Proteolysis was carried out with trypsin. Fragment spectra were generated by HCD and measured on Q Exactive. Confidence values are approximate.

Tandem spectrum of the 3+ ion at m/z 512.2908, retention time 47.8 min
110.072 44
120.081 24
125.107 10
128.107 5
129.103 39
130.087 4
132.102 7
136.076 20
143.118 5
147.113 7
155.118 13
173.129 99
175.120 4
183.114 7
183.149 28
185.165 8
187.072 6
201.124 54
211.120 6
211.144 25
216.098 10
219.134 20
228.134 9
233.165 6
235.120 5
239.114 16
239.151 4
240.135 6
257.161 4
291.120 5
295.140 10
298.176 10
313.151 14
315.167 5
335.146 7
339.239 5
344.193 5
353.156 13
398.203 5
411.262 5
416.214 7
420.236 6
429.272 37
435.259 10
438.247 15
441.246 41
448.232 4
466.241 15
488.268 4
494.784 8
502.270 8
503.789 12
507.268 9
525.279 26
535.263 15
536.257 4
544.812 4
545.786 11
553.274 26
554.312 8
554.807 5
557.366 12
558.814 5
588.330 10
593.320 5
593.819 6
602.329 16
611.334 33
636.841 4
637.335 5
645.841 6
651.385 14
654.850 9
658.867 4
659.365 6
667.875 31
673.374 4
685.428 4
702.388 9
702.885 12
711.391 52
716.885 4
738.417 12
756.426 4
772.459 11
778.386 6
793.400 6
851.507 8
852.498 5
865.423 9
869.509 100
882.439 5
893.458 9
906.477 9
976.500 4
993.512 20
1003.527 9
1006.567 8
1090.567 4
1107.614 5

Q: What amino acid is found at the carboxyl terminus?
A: L/I, leucine or isoleucine.

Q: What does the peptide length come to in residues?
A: 14 residues in total.

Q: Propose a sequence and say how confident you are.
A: LSINTHPSQKPLSI
Posterior probability: 99%
Close rivals: none in contention

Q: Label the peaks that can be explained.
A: 869.51 = y8, 173.13 = a2, 201.12 = b2, 711.39 = y13++, 110.07 = immonium H, 441.25 = int. PSQK, 429.27 = y4, 611.33 = y11++, 667.88 = y12++, 183.15 = int. PL-CO, 211.14 = int. PL, 219.13 = y2, 602.33 = b11++, 239.11 = int. TH, 466.24 = int. INTH, 651.39 = int. PSQKPL, 313.15 = int. PSQ, 353.16 = int. NTH, 557.37 = y5, 503.79 = y9++, 702.89 = y13-NH3++, 772.46 = y7, 435.26 = y8++, 298.18 = int. PLS, 216.10 = int. NT, 295.14 = int. PSQ-H2O, 702.39 = b13++, 228.13 = int. IN, 1006.57 = y9, 851.51 = y8-H2O, 554.31 = y10++, 494.78 = y9-H2O++, 132.10 = y1, 183.11 = b2-H2O, 416.21 = int. SINT, 335.15 = int. NTH-H2O, 659.37 = y12-NH3++, 211.12 = int. TH-CO, 593.82 = b11-NH3++, 1107.61 = y10, 315.17 = int. SIN, 411.26 = y4-H2O, 339.24 = int. KPL, 593.32 = b11-H2O++, 344.19 = int. SQK, 235.12 = int. HP, 257.16 = int. QK, 658.87 = b12++, 685.43 = y6

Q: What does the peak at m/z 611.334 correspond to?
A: You are looking at y11++ at m/z 611.334, which corresponds to the last 11 residues (NTHPSQKPLSI), charge 2+.

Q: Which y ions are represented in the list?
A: y1, y2, y4, y5, y6, y7, y8, y9, y10, y11, y12 and y13.